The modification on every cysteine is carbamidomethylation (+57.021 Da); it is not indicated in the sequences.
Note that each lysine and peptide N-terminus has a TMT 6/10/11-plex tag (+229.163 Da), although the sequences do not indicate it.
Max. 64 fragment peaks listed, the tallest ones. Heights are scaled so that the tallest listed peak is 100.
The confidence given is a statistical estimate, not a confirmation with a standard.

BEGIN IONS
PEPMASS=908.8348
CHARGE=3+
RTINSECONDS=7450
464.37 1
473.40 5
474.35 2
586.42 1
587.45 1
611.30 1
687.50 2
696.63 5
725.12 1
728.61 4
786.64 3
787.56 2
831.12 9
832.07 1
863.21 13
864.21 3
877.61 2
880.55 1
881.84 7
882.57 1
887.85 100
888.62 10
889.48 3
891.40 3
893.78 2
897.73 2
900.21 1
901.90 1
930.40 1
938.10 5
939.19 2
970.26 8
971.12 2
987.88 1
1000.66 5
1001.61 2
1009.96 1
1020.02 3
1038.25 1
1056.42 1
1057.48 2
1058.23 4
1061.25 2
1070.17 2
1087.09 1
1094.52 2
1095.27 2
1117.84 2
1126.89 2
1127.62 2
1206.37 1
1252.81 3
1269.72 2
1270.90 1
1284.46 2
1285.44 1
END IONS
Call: FSM(+15.99)PGFKGEGPDVDVTLPK
Estimated confidence: 99%
PTMs: oxidation on M3 | Precursor error: +0.5 ppm | Explained intensity: 17% | Bonds covered: 4 of 18 | Protein match: Neuroblast differentiation-associated protein AHNAK (AHNAK, Q09666) | Position in protein: 4324-4342 | Measured neutral mass: 2723.483 Da
Peaks accounted for:
- y2, 473.40
- y2 isotope, 474.35
- y5, 786.64
- b12 2+, 863.21
- b14 2+, 970.26
- y7, 1000.66
- y7 isotope, 1001.61
- b16 2+, 1070.17
- b17 2+, 1126.89

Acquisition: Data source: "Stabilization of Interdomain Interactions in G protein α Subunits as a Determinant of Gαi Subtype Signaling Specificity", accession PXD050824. Species: Homo sapiens. The protease used was trypsin. Fragmentation: CID; instrument: Orbitrap Fusion. The fragment scans are low resolution (about ±0.5 m/z).